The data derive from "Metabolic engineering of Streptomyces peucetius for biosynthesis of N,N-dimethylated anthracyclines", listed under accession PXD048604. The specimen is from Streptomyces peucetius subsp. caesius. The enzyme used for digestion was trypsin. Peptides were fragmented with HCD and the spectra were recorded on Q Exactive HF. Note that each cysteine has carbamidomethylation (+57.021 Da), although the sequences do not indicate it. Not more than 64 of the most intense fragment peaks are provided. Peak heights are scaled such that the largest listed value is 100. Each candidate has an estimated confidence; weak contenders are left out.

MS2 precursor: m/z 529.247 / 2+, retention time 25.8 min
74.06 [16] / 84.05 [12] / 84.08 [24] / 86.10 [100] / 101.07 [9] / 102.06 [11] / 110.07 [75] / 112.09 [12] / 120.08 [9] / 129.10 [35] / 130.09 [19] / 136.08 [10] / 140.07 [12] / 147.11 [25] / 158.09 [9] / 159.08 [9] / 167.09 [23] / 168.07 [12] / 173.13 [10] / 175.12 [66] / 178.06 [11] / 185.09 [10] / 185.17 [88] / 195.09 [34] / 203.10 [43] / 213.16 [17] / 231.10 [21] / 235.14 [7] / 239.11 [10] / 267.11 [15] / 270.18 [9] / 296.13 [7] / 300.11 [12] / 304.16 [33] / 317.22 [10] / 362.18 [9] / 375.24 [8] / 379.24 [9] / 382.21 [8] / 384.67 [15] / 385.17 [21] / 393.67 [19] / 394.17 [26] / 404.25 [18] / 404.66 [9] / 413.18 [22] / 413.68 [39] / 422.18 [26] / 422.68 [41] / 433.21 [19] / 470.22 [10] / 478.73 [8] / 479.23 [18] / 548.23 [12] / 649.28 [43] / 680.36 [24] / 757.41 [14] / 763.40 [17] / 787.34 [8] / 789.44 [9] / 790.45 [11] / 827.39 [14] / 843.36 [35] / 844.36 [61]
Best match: TEM[+15.9949]FETGVK (fairly confident, 90%)
Modifications: oxidation on M3; Molecular formula: C45H72N10O17S; Cleavages seen: 5 of 8; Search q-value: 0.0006; Protein: ATP synthase subunit beta (atpD, A0ABY6IBQ4); Location: 140-148; Protein's organism: Streptomyces peucetius
Fragment assignments:
74.06 [16] (a1+) / 84.05 [12] (Imm-E-H2O) / 84.08 [24] (Imm-K-NH3) / 86.10 [100] (?) / 101.07 [9] (?) / 102.06 [11] (Imm-E) / 110.07 [75] (?) / 112.09 [12] (?) / 120.08 [9] (Imm-F) / 129.10 [35] (y1-H2O+) / 130.09 [19] (y1-NH3+) / 136.08 [10] (?) / 140.07 [12] (?) / 147.11 [25] (y1+) / 158.09 [9] (?) / 159.08 [9] (?) / 167.09 [23] (?) / 168.07 [12] (?) / 173.13 [10] (?) / 175.12 [66] (?) / 178.06 [11] (?) / 185.09 [10] (?) / 185.17 [88] (?) / 195.09 [34] (?) / 203.10 [43] (a2+) / 213.16 [17] (?) / 231.10 [21] (b2+) / 235.14 [7] (?) / 239.11 [10] (?) / 267.11 [15] (?) / 270.18 [9] (?) / 296.13 [7] (?) / 300.11 [12] (?) / 304.16 [33] (?) / 317.22 [10] (?) / 362.18 [9] (?) / 375.24 [8] (?) / 379.24 [9] (?) / 382.21 [8] (?) / 384.67 [15] (?) / 385.17 [21] (?) / 393.67 [19] (?) / 394.17 [26] (?) / 404.25 [18] (y4+) / 404.66 [9] (?) / 413.18 [22] (?) / 413.68 [39] (?) / 422.18 [26] (?) / 422.68 [41] (?) / 433.21 [19] (?) / 470.22 [10] (?) / 478.73 [8] (y8++) / 479.23 [18] (?) / 548.23 [12] (?) / 649.28 [43] (?) / 680.36 [24] (y6+) / 757.41 [14] (?) / 763.40 [17] (y7-CH4SO+) / 787.34 [8] (?) / 789.44 [9] (?) / 790.45 [11] (?) / 827.39 [14] (?) / 843.36 [35] (?) / 844.36 [61] (?)